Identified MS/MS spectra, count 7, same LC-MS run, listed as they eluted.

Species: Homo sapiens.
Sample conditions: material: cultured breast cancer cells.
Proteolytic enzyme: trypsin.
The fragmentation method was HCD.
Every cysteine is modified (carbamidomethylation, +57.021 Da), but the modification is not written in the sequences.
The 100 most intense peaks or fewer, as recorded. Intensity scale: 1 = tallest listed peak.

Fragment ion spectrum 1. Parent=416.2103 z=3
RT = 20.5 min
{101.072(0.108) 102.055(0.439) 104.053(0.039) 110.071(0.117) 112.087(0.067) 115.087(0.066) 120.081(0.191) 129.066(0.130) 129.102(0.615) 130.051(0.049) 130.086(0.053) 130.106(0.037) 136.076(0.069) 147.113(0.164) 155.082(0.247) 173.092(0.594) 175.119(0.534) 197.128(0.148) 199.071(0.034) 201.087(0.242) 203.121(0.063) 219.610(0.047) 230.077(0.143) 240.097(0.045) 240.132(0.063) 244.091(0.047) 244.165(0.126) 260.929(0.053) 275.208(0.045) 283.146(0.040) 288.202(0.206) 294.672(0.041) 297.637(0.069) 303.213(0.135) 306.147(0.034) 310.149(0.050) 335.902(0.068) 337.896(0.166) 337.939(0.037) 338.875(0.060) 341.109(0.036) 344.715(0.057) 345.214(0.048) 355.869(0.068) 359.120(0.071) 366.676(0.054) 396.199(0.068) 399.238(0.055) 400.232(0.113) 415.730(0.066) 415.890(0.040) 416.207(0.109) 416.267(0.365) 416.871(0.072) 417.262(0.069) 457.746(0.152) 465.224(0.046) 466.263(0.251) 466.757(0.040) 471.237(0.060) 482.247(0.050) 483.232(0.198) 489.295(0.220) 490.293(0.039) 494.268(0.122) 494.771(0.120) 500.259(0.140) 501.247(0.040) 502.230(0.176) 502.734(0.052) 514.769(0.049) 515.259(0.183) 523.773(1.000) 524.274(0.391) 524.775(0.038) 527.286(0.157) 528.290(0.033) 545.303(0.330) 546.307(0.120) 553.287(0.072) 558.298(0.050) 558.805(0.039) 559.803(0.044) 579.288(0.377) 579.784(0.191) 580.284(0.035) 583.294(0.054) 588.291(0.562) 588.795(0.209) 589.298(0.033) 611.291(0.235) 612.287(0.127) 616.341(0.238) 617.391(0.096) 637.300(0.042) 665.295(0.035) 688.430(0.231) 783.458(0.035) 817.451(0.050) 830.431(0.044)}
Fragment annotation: 175.119 y1+ +R; 303.213 y2+ +K; 489.295 y3+ +W; 617.391 y4+ +K; 688.430 y5+ +A; 344.715 y5++; 466.263 y7++ +NE; 523.773 y8++ +D; 588.291 y9++ +E; 201.087 b2+ +AE; 400.232 y6-H2O++; 457.746 y7-NH3++; 514.769 y8-H2O++; 515.259 y8-NH3++; 579.288 y9-H2O++; 173.092 a2+; 230.077 internal-DN; 244.091 internal-NE; 341.109 internal-EDN-H2O; 359.120 internal-EDN; 102.055 immonium E; 112.087 immonium R-NH3; 345.214 y5++ isotope; 524.274 y8++ isotope; 524.775 y8++ 2nd isotope; 588.795 y9++ isotope; 589.298 y9++ 2nd isotope
Best hit: AEDNEAKWKR
Assignment confidence: firm
Theoretical neutral mass: 1245.6102 Da
Precursor mass error: -0.9 ppm
Backbone bonds with an ion: 8 of 9
Source protein: Serine/threonine-protein kinase Nek1 (NEK1, Q96PY6)

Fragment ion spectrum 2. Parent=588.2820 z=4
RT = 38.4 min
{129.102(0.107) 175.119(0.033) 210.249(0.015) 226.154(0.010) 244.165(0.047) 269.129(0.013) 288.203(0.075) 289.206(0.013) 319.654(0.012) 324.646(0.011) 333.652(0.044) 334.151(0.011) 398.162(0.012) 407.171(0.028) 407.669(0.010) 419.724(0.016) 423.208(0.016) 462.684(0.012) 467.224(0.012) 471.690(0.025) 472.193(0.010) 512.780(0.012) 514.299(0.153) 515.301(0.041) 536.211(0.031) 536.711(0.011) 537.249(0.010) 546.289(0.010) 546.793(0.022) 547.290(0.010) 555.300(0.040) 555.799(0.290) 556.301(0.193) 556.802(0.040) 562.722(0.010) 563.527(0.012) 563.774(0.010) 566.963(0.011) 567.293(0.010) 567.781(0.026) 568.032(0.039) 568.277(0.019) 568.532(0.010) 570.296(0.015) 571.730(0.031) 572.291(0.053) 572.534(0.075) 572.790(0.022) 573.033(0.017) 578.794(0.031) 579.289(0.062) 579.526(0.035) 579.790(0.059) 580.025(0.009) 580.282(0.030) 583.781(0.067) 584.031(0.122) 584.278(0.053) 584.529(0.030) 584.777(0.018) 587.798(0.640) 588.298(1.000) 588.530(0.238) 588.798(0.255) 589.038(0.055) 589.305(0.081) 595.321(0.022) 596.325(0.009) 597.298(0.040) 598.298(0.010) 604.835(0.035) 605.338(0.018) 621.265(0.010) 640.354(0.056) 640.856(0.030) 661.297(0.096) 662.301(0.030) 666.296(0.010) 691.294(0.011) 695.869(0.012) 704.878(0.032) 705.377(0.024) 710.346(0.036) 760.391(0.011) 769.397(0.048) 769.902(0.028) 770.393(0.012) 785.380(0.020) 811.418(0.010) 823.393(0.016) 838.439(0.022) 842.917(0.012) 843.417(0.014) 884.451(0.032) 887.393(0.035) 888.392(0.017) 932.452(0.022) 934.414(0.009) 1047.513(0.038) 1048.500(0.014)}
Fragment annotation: 175.119 y1+ +R; 467.224 y3+ +YE; 595.321 y4+ +K; 710.346 y5+ +D; 838.439 y6+ +K; 419.724 y6++; 555.300 y9++ +GTI; 604.835 y10++ +V; 640.354 y11++ +A; 704.878 y12++ +E; 769.397 y13++ +E; 842.917 y14++ +M[Oxidation]; 423.208 b3+ +ERH; 537.249 b4+ +N; 269.129 b4++; 666.296 b5+ +E; 333.652 b5++; 407.171 b6++ +M[Oxidation]; 471.690 b7++ +E; 536.211 b8++ +E; 571.730 b9++ +A; 621.265 b10++ +V; 546.289 y9-H2O++; 546.793 y9-NH3++; 695.869 y12-H2O++; 760.391 y13-H2O++; 324.646 b5-H2O++; 398.162 b6-H2O++; 462.684 b7-H2O++; 562.722 b9-H2O++; 691.294 b12-H2O++; 583.781 prec-H2O++++; 584.031 prec-NH3++++; 334.151 b5++ isotope; 472.193 b7++ isotope; 536.711 b8++ isotope; 547.290 y9-NH3++ isotope; 584.278 prec-NH3++++ isotope; 584.529 prec-NH3++++ 2nd isotope; 584.777 prec-NH3++++ 3rd isotope; 596.325 y4+ isotope; 605.338 y10++ isotope; 640.856 y11++ isotope; 705.377 y12++ isotope; 769.902 y13++ isotope; 843.417 y14++ isotope
Best hit: ERHNEM[Oxidation]EEAVGTIKDKYER
Assignment confidence: firm
Theoretical neutral mass: 2349.1019 Da
Precursor mass error: -1.3 ppm
Backbone bonds with an ion: 13 of 18
Source protein: Serine/threonine-protein kinase MRCK beta (CDC42BPB, Q9Y5S2)

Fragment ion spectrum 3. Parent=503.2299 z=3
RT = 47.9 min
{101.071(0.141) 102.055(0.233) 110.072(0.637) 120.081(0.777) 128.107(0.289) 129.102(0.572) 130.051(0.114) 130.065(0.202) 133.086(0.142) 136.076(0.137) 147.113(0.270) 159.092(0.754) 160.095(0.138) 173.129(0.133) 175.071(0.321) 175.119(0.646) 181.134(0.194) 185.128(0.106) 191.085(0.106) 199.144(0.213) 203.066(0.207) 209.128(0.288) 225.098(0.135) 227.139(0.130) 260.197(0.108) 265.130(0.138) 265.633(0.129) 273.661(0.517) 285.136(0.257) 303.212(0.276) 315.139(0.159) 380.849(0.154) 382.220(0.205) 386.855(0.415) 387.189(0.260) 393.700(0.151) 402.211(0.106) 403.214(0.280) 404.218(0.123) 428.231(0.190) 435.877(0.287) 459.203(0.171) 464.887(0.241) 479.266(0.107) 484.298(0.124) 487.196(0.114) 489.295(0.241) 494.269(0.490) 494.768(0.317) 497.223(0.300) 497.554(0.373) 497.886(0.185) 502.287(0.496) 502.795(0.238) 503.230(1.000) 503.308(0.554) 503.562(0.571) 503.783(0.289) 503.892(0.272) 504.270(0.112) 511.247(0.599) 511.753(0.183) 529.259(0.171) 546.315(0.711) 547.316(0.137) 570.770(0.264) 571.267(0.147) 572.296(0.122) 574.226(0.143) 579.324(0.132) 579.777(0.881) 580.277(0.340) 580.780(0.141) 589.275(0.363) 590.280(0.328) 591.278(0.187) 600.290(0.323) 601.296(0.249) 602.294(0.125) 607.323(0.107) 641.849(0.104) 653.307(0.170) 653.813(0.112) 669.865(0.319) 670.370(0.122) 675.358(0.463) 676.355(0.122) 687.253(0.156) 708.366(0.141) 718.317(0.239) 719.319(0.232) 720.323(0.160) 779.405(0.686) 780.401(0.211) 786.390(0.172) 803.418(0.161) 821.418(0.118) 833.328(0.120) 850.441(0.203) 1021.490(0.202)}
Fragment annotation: 175.119 y1+ +R; 303.212 y2+ +K; 489.295 y3+ +W; 546.315 y4+ +G; 273.661 y4++; 675.358 y5+ +E; 803.418 y6+ +Q; 402.211 y6++; 1021.490 y8+ +SM; 511.247 y8++; 579.777 y9++ +H; 386.855 y9+++; 653.307 y10++ +F; 435.877 y10+++; 464.887 y11+++ +S; 203.066 b2+ +DS; 487.196 b4+ +FH; 574.226 b5+ +S; 833.328 b7+ +MQ; 786.390 y6-NH3+; 393.700 y6-NH3++; 570.770 y9-H2O++; 687.253 b6-H2O+; 175.071 a2+; 497.223 prec-H2O+++; 497.554 prec-NH3+++; 503.230 prec+++; 225.098 internal-HS; 285.136 internal-FH; 101.071 immonium Q; 102.055 immonium E; 110.072 immonium H; 120.081 immonium F; 159.092 immonium W; 160.095 immonium W isotope; 387.189 y9+++ isotope; 497.886 prec-NH3+++ isotope; 503.562 prec+++ isotope; 503.892 prec+++ 2nd isotope; 511.753 y8++ isotope; 547.316 y4+ isotope; 571.267 y9-H2O++ isotope; 580.277 y9++ isotope; 580.780 y9++ 2nd isotope; 653.813 y10++ isotope
Best hit: DSFHSMQEGWKR
Assignment confidence: firm
Theoretical neutral mass: 1506.6674 Da
Precursor mass error: +0.3 ppm
Backbone bonds with an ion: 11 of 11
Source protein: Mitogen-activated protein kinase kinase kinase 11 (MAP3K11, Q16584)

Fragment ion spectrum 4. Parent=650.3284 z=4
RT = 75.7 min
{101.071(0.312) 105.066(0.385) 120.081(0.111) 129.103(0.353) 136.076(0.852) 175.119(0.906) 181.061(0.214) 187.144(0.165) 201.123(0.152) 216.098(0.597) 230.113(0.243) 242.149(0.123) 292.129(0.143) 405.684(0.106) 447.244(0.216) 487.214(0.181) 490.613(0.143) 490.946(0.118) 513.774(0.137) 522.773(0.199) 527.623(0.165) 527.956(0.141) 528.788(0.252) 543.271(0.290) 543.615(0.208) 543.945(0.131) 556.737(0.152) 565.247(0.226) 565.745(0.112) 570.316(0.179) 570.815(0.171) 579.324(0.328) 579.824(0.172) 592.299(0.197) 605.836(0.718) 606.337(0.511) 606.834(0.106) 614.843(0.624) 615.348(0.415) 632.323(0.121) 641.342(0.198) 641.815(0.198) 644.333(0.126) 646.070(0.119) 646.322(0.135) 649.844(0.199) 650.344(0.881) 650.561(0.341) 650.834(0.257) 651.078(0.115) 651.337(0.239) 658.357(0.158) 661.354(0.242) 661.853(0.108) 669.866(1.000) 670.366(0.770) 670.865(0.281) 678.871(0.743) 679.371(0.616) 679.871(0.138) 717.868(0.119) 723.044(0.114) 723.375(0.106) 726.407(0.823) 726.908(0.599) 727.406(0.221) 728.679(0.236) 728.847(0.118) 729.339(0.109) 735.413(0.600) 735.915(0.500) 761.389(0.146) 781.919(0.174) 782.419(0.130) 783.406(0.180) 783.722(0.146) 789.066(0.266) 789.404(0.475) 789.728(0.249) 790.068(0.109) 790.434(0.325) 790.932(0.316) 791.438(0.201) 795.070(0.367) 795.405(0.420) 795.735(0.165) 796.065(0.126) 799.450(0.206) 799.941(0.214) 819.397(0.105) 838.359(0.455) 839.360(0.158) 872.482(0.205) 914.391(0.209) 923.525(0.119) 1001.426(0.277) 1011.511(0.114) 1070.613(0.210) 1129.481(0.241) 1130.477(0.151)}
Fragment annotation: 175.119 y1+ +R; 579.324 y9++; 614.843 y10++ +A; 678.871 y11++ +Q; 735.413 y12++ +L; 490.613 y12+++; 799.450 y13++ +Q; 723.044 y17+++; 761.389 y18+++ +D; 795.070 y19+++ +T; 216.098 b2+ +SQ; 838.359 b7+; 1001.426 b8+ +Y; 1129.481 b9+ +Q; 565.247 b9++; 513.774 y8-H2O++; 570.316 y9-H2O++; 605.836 y10-H2O++; 669.866 y11-H2O++; 726.407 y12-H2O++; 790.434 y13-H2O++; 1011.511 y16-NH3++; 646.070 prec-NH3++++; 230.113 internal-QT; 242.149 internal-QL; 292.129 internal-YQ; 101.071 immonium Q; 136.076 immonium Y; 490.946 y12+++ isotope; 565.745 b9++ isotope; 570.815 y9-H2O++ isotope; 579.824 y9++ isotope; 606.337 y10-H2O++ isotope; 606.834 y10-H2O++ 2nd isotope; 615.348 y10++ isotope; 646.322 prec-NH3++++ isotope; 670.366 y11-H2O++ isotope; 670.865 y11-H2O++ 2nd isotope; 679.371 y11++ isotope; 679.871 y11++ 2nd isotope; 723.375 y17+++ isotope; 726.908 y12-H2O++ isotope; 727.406 y12-H2O++ 2nd isotope; 735.915 y12++ isotope; 790.932 y13-H2O++ isotope; 791.438 y13-H2O++ 2nd isotope; 795.405 y19+++ isotope; 795.735 y19+++ 2nd isotope; 796.065 y19+++ 3rd isotope; 839.360 b7+ isotope; 1130.477 b9+ isotope
Best hit: SQTDKDYYQLQAILEAERRDR
Assignment confidence: firm
Theoretical neutral mass: 2597.2834 Da
Precursor mass error: +0.4 ppm
Backbone bonds with an ion: 10 of 20
Source protein: Rho-associated protein kinase 1 (ROCK1, Q13464)

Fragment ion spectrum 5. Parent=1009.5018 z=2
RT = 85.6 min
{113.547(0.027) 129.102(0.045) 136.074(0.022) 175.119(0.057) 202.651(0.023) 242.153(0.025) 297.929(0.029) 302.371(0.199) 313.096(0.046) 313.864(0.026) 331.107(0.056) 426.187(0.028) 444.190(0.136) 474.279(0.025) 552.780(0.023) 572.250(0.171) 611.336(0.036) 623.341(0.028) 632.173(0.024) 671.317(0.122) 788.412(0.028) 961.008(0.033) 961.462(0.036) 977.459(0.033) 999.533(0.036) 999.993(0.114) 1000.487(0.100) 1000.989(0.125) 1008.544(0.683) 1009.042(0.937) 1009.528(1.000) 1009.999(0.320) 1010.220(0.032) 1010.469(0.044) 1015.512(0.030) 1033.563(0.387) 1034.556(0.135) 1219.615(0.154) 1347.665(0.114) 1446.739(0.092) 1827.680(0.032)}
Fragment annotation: 175.119 y1+ +R; 474.279 y3+ +WL; 611.336 y4+ +H; 1033.563 y8+; 1219.615 y10+ +GE; 1347.665 y11+ +Q; 1446.739 y12+ +V; 331.107 b2+ +[Acetyl]-CQ; 444.190 b3+ +L; 572.250 b4+ +Q; 671.317 b5+ +V; 313.096 b2-H2O+; 426.187 b3-H2O+
Best hit: [Acetyl]-CQLQVQGEPPEVHWLR
Assignment confidence: firm
Theoretical neutral mass: 2016.9840 Da
Precursor mass error: +2.5 ppm
Backbone bonds with an ion: 9 of 15
Source protein: Tyrosine-protein kinase receptor UFO (AXL, P30530)

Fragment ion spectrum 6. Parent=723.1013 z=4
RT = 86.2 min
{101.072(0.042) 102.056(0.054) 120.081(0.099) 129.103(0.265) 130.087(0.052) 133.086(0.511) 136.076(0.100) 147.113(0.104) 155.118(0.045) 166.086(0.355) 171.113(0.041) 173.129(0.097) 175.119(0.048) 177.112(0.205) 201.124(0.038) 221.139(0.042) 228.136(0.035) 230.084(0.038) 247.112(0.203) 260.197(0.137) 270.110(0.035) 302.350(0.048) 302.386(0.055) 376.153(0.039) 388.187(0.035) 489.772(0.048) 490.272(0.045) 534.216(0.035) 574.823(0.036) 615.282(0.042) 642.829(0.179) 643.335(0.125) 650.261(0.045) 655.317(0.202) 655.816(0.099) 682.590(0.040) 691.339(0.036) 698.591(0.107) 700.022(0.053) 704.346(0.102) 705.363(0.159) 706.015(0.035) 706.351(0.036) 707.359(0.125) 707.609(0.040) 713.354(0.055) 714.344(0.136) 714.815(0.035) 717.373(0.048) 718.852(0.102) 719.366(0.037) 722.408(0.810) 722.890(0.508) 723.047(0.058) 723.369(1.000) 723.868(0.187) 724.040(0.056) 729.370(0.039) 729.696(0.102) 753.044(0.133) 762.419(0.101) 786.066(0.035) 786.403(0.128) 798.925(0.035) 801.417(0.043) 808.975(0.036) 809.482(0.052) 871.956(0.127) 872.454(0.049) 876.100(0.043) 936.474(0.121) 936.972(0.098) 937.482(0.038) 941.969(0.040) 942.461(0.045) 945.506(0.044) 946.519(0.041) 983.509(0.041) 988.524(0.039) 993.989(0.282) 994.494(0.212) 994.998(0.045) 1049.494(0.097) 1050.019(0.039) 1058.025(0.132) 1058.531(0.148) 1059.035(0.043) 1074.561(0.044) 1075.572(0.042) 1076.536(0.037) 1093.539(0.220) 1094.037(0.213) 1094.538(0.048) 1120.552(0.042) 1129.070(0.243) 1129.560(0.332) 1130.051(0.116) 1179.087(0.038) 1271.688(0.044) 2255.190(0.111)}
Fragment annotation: 147.113 y1+ +K; 260.197 y2+ +L; 762.419 y6+; 871.956 y14++; 936.474 y15++ +E; 993.989 y16++ +D; 1058.025 y17++ +Q; 1093.539 y18++ +A; 729.370 y18+++; 1129.070 y19++ +A; 753.044 y19+++; 786.066 y20+++ +V; 247.112 b2+ +VM[Oxidation]; 376.153 b3+ +E; 534.216 b5+ +GT; 129.103 y1-H2O+; 130.087 y1-NH3+; 1049.494 y17-NH3++; 1120.552 y19-NH3++; 615.282 b6-H2O+; 718.852 prec-NH3++++; 101.072 immonium Q; 102.056 immonium E; 120.081 immonium F; 136.076 immonium Y; 872.454 y14++ isotope; 936.972 y15++ isotope; 937.482 y15++ 2nd isotope; 994.494 y16++ isotope; 994.998 y16++ 2nd isotope; 1058.531 y17++ isotope; 1059.035 y17++ 2nd isotope; 1094.037 y18++ isotope; 1094.538 y18++ 2nd isotope
Best hit: VM[Oxidation]EGTVAAQDEFYRSGWALNMKELK
Assignment confidence: firm
Theoretical neutral mass: 2888.3837 Da
Precursor mass error: -2.6 ppm
Backbone bonds with an ion: 12 of 24
Source protein: Tyrosine-protein kinase CSK (CSK, P41240)

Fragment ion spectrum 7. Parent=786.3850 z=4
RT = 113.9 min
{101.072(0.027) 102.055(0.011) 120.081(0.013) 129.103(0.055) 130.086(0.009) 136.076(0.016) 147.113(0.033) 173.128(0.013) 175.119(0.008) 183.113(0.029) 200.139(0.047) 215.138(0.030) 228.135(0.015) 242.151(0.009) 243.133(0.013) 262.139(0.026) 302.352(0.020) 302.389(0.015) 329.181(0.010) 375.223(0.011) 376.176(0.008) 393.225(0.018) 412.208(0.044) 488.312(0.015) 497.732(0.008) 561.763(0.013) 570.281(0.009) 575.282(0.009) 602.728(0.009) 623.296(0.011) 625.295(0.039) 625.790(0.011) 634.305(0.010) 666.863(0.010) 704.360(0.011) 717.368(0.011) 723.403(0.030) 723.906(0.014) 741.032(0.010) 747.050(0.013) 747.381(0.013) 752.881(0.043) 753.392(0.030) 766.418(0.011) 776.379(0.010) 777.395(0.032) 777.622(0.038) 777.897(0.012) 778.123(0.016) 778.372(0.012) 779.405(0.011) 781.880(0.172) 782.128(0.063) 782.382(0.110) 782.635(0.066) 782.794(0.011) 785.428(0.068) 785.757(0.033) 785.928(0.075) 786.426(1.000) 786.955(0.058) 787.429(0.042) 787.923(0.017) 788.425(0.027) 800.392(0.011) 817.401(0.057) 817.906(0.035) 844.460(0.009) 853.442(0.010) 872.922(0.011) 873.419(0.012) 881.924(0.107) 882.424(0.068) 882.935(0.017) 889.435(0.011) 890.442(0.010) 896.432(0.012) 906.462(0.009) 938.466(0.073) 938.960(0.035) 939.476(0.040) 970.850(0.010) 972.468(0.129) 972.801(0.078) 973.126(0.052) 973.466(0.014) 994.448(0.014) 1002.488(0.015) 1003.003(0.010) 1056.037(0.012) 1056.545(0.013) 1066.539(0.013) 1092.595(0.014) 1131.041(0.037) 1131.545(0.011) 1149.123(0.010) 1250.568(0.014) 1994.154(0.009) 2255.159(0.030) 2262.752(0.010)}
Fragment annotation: 175.119 y1+ +R; 393.225 y3+ +AF; 575.282 y9++; 717.368 y12++ +NAV; 752.881 y13++ +A; 817.401 y14++ +E; 881.924 y15++ +E; 938.466 y16++ +L; 1002.488 y17++ +Q; 1066.539 y18++ +Q; 1131.041 y19++ +E; 972.468 y25+++; 228.135 b2+ +QV; 329.181 b3+ +T; 570.281 b10++; 634.305 b11++ +Q; 872.922 y15-H2O++; 376.176 b7-H2O++; 994.448 b9-NH3+; 497.732 b9-NH3++; 561.763 b10-NH3++; 1250.568 b11-NH3+; 625.295 b11-H2O++; 101.072 a1+; 200.139 a2+; 781.880 prec-H2O++++; 782.128 prec-NH3++++; 215.138 internal-LE-CO; 242.151 internal-QL; 243.133 internal-LE; 102.055 immonium E; 120.081 immonium F; 782.382 prec-NH3++++ isotope; 782.635 prec-NH3++++ 2nd isotope; 817.906 y14++ isotope; 873.419 y15-H2O++ isotope; 882.424 y15++ isotope; 938.960 y16++ isotope; 972.801 y25+++ isotope; 1131.545 y19++ isotope
Best hit: QVTESSHLEQQLEEANAVRQELDDAFR
Assignment confidence: firm
Theoretical neutral mass: 3141.4963 Da
Precursor mass error: +4.6 ppm
Backbone bonds with an ion: 13 of 26
Source protein: Serine/threonine-protein kinase MRCK alpha (CDC42BPA, Q5VT25)